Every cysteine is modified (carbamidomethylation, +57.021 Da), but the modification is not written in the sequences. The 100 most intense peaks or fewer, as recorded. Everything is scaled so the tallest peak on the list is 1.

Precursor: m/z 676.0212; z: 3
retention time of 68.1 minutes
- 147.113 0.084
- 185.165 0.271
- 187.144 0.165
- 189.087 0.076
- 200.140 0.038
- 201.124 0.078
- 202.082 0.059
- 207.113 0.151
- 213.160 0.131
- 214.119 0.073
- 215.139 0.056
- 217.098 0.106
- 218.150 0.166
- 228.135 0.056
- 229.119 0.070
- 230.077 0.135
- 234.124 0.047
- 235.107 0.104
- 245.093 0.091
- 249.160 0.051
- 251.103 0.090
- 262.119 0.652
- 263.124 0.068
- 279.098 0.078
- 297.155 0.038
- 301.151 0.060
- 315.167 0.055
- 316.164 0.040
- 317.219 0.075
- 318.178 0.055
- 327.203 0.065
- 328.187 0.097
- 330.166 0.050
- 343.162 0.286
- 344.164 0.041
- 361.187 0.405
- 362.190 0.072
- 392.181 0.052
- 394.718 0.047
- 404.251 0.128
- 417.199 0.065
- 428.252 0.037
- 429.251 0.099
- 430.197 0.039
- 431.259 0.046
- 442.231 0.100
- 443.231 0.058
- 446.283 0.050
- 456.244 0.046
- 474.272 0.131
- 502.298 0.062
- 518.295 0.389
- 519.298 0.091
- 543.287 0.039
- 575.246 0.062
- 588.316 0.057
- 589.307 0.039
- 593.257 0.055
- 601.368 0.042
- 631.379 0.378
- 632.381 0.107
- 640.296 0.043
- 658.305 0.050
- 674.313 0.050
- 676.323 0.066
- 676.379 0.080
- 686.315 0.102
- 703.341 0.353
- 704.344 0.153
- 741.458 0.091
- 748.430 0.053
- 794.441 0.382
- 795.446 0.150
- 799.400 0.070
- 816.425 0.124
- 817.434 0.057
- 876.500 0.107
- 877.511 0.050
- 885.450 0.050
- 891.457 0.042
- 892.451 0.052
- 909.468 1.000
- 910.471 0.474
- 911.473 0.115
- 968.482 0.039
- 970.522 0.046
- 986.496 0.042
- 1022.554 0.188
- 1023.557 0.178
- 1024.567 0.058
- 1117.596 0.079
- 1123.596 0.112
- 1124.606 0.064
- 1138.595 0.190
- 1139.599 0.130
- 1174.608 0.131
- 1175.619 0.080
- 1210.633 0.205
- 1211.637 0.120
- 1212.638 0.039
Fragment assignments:
ion	m/z
y(1)	147.113
y(2)	218.150
y(3)	317.219
y(4)	404.251
y(5)	518.295
y(6)	631.379
y(7)	794.441
y(8)	909.468
y(9)	1022.554
y(10)	1123.596
y(11)	1210.633
b(2)	262.119
b(3)	361.187
b(4)	474.272
b(5)	588.316
b(6)	703.341
b(7)	816.425
b(10)	1117.596
y(2)-H2O	200.140
y(2)-NH3	201.124
y(8)-H2O	891.457
b(2)-NH3	245.093
b(6)-NH3	686.315
b(7)-NH3	799.400
b(8)-H2O	885.450
b(9)-H2O	986.496
a(2)	234.124
a(4)	446.283
internal VI-CO	185.165
internal TI-CO	187.144
internal ST	189.087
internal NS	202.082
internal VI	213.160
internal NV	214.119
internal TI	215.139
internal IN	228.135
internal DI	229.119
internal ND	230.077
internal DY-CO	251.103
internal DY	279.098
internal INS-H2O	297.155
internal NSV	301.151
internal INS	315.167
internal NVI	327.203
internal TID	330.166
internal IND	343.162
internal IDY	392.181
internal DIST	417.199
internal NDIS	430.197
internal VIND	442.231
internal INDI	456.244
b(2)+i	263.124
internal IND+i	344.164
b(3)+i	362.190
internal VIND+i	443.231
y(5)+i	519.298
y(6)+i	632.381
b(6)+i	704.344
y(7)+i	795.446
b(7)+i	817.434
y(8)+i	910.471
y(8)+2i	911.473
y(9)+i	1023.557
y(9)+2i	1024.567
y(10)+i	1124.606
y(11)+i	1211.637
y(11)+2i	1212.638
Peptide: FNVINDISTIDYINSVAK
Confidence in the match: very high, 99%
Monoisotopic mass: 2025.0419 Da | Precursor error: -0.0 ppm | Explained intensity: 80% | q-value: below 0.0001 | From protein: Uncharacterized protein (GPY51_03190, A0A6L9JNA3) | Species: Photorhabdus laumondii | Residues whose order the peaks leave open: F1-N2

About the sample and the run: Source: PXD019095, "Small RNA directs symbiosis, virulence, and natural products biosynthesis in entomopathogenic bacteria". The sample under study is from Photorhabdus laumondii. The proteins had been digested by trypsin. For these measurements the instrument was Q Exactive.